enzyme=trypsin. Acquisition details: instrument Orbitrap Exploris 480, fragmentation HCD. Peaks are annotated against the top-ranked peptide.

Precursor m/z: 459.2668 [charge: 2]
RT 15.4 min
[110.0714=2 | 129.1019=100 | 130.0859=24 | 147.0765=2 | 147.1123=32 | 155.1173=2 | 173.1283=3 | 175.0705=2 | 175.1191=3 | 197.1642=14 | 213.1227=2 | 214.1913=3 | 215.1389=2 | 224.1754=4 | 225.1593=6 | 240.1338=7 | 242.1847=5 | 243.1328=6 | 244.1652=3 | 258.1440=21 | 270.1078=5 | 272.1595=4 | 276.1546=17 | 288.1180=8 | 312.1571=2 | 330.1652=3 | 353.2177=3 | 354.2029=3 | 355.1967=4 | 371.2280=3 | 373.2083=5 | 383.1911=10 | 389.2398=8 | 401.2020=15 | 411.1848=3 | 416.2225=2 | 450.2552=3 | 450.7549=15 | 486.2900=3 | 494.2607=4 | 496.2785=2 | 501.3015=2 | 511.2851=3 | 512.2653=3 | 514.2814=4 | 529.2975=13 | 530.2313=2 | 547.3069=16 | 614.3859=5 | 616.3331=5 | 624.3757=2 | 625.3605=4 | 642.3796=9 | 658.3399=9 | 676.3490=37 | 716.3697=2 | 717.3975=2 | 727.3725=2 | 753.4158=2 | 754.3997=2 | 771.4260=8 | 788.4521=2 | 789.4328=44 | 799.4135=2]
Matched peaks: 129.1019 (y1-H2O), 789.4328 (y7), 676.3490 (y6), 147.1123 (y1), 130.0859 (y1-NH3), 258.1440 (y2-H2O), 276.1546 (y2), 547.3069 (y5), 450.7549 (prec-NH3++), 401.2020 (LESA internal), 529.2975 (b5), 642.3796 (b6), 658.3399 (y6-H2O), 288.1180 (ESA internal), 771.4260 (b7), 389.2398 (y3), 243.1328 (LE internal), 225.1593 (b2-NH3), 242.1847 (b2), 614.3859 (a6), 270.1078 (ESA-H2O internal), 272.1595 (SAI internal), 224.1754 (b2-H2O), 512.2653 (b5-NH3), 214.1913 (a2), 353.2177 (b3-H2O), 511.2851 (b5-H2O), 371.2280 (b3), 330.1652 (y6-NH3++), 354.2029 (b3-NH3), 501.3015 (a5), 624.3757 (b6-H2O), 215.1389 (LE-CO internal), 753.4158 (b7-H2O), 754.3997 (b7-NH3)
Leading candidate: KLESAIEK
Confidence: very strong
Calculated monoisotopic mass: 916.5229 Da
Intensity explained: 81%
Bonds covered: 6 of 7
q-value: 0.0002
Observed mass: 916.519 Da
Residues the ladder does not order: S4-A5